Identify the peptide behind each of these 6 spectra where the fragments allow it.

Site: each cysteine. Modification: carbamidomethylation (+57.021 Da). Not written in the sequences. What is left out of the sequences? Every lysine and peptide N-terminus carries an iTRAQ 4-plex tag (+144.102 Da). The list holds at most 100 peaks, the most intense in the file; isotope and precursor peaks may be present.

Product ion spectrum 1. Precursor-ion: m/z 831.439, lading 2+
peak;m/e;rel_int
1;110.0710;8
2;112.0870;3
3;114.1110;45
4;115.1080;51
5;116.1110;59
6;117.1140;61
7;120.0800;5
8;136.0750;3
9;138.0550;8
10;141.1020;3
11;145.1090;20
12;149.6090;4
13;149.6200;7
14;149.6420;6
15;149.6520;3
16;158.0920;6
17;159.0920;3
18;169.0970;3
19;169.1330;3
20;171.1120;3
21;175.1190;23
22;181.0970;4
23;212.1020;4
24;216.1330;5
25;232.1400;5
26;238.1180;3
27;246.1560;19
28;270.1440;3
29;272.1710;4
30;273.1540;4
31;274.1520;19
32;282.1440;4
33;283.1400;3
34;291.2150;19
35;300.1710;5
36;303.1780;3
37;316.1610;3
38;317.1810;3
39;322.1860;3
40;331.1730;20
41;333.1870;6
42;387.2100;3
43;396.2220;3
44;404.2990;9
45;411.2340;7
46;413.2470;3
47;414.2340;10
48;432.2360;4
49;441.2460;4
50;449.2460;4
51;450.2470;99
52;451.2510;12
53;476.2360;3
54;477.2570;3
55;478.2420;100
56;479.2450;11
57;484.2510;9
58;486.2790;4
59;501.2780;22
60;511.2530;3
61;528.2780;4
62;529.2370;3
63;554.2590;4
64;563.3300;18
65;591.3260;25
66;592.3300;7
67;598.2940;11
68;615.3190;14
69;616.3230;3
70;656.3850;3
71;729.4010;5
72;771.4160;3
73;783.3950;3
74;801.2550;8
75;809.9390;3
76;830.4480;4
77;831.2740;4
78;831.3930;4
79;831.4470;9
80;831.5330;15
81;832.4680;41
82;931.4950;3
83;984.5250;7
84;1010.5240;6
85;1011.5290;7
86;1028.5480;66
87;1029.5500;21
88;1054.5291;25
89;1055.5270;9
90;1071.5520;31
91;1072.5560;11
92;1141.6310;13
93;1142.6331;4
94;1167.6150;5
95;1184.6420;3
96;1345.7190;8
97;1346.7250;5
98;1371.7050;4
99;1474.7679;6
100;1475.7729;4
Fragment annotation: none made
Hits: no reliable match

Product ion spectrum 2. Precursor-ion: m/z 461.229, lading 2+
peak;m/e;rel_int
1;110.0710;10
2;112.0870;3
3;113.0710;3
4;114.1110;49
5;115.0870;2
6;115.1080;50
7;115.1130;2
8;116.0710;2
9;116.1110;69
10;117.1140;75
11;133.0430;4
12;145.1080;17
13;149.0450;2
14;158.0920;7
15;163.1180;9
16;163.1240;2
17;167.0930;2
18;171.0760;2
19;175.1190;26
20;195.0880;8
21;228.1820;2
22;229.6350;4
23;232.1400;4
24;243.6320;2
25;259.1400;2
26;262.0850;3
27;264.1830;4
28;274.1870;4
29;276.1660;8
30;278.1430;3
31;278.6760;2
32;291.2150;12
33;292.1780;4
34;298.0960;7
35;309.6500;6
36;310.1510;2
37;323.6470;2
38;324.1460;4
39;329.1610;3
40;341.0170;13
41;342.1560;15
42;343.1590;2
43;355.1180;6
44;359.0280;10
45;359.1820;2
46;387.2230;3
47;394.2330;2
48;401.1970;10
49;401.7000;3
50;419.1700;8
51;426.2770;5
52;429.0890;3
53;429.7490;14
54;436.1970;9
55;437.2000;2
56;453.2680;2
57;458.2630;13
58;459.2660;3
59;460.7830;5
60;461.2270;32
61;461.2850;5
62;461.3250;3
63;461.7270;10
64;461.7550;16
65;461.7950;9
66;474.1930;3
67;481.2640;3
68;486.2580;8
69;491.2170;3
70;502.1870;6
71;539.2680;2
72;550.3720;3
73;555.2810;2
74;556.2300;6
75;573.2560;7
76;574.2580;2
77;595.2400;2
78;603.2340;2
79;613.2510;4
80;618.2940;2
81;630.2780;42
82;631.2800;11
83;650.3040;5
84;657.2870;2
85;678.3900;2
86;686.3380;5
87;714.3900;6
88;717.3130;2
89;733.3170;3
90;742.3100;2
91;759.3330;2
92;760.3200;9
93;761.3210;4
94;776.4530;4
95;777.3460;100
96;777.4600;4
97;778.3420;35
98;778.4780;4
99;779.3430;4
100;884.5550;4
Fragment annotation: none made
Hits: not identified

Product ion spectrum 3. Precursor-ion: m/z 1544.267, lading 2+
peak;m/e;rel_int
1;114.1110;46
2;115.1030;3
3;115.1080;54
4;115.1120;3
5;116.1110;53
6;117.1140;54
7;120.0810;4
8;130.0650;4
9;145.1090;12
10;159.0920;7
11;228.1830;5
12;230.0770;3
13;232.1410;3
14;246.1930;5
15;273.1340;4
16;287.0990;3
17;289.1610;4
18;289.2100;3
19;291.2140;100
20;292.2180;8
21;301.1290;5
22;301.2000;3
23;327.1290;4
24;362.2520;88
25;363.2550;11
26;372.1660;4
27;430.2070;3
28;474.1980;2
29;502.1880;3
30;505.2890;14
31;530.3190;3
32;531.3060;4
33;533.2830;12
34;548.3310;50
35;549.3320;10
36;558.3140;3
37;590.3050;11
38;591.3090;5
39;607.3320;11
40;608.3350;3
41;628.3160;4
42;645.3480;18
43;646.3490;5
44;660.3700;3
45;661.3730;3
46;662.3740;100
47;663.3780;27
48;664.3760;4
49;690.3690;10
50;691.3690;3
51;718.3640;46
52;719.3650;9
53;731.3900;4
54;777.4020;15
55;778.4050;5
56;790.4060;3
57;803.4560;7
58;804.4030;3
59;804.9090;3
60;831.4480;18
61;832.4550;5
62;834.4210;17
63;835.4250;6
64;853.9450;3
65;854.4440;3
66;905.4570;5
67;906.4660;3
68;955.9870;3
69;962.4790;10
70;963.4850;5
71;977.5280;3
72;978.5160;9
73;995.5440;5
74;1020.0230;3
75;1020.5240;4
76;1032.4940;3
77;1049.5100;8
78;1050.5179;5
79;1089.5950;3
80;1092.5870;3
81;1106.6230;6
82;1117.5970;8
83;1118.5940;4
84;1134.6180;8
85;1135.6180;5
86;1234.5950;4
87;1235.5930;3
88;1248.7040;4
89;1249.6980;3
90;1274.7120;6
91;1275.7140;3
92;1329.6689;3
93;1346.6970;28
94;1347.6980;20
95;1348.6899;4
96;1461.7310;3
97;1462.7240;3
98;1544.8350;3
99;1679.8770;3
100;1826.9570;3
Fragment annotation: none made
Hits: no peptide assigned

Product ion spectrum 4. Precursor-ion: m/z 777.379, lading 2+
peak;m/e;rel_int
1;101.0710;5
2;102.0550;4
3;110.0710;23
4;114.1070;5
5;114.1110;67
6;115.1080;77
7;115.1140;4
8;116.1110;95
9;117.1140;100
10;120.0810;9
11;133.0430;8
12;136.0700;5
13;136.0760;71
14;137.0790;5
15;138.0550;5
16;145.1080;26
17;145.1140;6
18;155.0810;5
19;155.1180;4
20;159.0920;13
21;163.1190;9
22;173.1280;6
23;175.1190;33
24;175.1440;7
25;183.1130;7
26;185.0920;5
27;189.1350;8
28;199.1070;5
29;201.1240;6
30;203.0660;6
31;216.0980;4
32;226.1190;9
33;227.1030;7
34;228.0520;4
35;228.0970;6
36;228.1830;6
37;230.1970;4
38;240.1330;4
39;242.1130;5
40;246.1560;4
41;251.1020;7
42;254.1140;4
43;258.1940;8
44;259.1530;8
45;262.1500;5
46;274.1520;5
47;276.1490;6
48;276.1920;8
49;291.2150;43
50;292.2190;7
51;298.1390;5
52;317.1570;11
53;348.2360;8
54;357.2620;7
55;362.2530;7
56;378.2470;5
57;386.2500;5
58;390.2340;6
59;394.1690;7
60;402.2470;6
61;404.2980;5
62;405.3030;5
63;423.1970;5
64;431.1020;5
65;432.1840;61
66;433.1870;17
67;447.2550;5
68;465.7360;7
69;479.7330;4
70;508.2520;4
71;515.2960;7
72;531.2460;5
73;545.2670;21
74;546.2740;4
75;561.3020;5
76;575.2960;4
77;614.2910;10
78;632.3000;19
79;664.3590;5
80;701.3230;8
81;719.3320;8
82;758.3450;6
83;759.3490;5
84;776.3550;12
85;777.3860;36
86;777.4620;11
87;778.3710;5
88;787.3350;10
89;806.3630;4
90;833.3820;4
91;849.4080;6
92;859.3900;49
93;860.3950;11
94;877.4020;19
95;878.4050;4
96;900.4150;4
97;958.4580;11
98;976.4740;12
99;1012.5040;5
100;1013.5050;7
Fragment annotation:
291.2150  y1 +K
274.1520  b1 +E
545.2670  b4 +PSS
632.3000  b5 +S
719.3320  b6 +S
806.3630  b7 +S
877.4020  b8 +A
402.2470  y2-H2O
614.2910  b5-H2O
701.3230  b6-H2O
859.3900  b8-H2O
246.1560  a1
778.3710  a7
849.4080  a8
101.0710  imm(Q)
102.0550  imm(E)
145.1080  tag ion
114.1070  tag reporter
114.1110  tag reporter
115.1080  tag reporter
115.1140  tag reporter
116.1110  tag reporter
117.1140  tag reporter
292.2190  y1 iso1
546.2740  b4 iso1
860.3950  b8-H2O iso1
878.4050  b8 iso1
Hits:
1. EPSSSSSAQEEK - good, 85%
Modifications: only the fixed ones; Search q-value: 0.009

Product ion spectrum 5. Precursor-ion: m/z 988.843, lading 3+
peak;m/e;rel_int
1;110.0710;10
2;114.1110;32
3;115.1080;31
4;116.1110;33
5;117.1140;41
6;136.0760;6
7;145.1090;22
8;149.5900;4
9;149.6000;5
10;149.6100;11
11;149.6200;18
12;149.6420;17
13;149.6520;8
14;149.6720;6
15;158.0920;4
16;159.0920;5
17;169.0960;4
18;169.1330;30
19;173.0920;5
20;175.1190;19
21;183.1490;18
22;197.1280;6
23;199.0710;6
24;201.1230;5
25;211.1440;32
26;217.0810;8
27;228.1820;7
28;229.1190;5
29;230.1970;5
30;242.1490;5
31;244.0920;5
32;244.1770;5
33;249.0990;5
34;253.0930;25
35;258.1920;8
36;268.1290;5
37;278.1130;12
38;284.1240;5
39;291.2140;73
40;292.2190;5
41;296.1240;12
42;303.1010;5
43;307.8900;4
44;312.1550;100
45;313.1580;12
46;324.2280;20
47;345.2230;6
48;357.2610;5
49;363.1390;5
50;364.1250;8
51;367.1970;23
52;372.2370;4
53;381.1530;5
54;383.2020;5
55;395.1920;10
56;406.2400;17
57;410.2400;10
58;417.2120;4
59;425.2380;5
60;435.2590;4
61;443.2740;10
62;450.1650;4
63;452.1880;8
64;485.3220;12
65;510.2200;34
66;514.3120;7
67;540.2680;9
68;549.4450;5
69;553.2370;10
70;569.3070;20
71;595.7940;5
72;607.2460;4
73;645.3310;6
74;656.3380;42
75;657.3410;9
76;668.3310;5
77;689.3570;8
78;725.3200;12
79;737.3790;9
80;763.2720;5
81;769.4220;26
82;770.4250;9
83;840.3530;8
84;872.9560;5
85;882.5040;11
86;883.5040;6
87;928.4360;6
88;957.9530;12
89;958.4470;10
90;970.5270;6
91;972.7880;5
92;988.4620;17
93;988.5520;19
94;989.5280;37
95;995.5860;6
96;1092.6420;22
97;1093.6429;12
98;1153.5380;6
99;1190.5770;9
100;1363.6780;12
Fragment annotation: none made
Hits: unidentified

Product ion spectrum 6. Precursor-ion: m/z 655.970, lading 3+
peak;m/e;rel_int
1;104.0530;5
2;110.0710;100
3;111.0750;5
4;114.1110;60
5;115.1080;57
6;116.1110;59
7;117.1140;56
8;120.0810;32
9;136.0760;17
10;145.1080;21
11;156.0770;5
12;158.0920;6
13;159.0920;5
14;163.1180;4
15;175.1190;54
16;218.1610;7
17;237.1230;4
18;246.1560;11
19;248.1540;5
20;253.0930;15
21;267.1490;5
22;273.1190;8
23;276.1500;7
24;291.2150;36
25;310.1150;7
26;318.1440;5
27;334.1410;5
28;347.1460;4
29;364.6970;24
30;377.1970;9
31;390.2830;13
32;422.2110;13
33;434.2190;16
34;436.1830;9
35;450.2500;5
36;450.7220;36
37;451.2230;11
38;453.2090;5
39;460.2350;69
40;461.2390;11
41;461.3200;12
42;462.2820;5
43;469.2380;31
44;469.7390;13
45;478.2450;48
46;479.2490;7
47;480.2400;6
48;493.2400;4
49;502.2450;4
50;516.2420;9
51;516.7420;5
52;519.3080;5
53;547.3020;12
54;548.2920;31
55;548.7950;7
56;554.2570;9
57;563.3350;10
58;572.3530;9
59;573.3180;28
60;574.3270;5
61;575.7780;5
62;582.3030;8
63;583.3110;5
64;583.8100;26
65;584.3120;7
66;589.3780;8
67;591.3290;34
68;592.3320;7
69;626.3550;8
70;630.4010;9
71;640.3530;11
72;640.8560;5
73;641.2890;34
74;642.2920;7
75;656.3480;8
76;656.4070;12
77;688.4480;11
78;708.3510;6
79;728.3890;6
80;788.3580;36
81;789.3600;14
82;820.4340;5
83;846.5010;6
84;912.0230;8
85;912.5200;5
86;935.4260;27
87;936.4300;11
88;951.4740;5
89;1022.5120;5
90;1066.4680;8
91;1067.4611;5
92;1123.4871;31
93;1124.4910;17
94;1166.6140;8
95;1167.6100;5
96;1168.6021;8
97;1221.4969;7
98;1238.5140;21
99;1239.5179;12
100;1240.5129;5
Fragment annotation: none made
Hits: no confident match

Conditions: organism=Mus musculus. Sample details: material: sperm; itraq mix: Cmtm4 knockout and wild type. Protease for the digest: trypsin. Acquisition instrument: Q Exactive.